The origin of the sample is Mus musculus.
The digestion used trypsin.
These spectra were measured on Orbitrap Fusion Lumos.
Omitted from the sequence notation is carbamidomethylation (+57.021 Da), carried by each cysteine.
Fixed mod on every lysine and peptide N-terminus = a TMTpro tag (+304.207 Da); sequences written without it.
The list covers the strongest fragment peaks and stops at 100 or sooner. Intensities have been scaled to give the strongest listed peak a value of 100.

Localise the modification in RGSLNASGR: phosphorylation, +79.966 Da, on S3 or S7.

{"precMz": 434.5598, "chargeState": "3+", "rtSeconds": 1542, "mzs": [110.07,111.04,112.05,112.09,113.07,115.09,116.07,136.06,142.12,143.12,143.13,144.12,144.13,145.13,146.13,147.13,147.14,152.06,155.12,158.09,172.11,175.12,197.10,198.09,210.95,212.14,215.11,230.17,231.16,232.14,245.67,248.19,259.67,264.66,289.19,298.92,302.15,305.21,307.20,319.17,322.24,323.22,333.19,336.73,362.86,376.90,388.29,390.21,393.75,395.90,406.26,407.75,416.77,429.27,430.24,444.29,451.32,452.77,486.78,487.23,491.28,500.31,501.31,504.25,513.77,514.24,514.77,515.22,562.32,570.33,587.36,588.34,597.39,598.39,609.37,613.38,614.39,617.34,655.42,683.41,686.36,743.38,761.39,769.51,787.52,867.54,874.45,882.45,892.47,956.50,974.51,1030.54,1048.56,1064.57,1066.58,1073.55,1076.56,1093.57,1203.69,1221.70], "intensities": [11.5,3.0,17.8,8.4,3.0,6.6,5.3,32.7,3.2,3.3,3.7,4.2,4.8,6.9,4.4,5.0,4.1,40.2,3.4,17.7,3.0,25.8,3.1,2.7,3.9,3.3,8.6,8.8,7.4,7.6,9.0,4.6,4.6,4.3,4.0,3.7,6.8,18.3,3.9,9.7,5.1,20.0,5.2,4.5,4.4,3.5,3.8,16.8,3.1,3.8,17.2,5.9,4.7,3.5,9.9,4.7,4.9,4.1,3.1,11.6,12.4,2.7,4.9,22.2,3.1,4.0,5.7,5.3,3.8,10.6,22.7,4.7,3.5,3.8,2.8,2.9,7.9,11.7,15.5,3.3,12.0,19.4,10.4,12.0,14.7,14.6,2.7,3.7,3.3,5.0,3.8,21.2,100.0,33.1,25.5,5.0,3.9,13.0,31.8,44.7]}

The site is S3: RGS[+79.9663]LNASGR. Fits S3, not S7: y4 at 390.21, y5 at 504.25 and y6 at 617.34.

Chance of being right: 99%
Assigned peaks:
immonium R-NH3: 112.09
y1-NH3: 158.09
y1: 175.12
y2-NH3: 215.11
b1++: 231.16
y2: 232.14
b2++: 259.67
y3-NH3: 302.15
cleaved tag: 305.21
y3: 319.17
y4: 390.21
b5-H3PO4++: 407.75
b7-H3PO4++: 486.78
y5-NH3: 487.23
b2-NH3: 501.31
y5: 504.25
b3-H3PO4: 587.36
y6: 617.34
y7-H3PO4: 686.36
y8-H3PO4: 743.38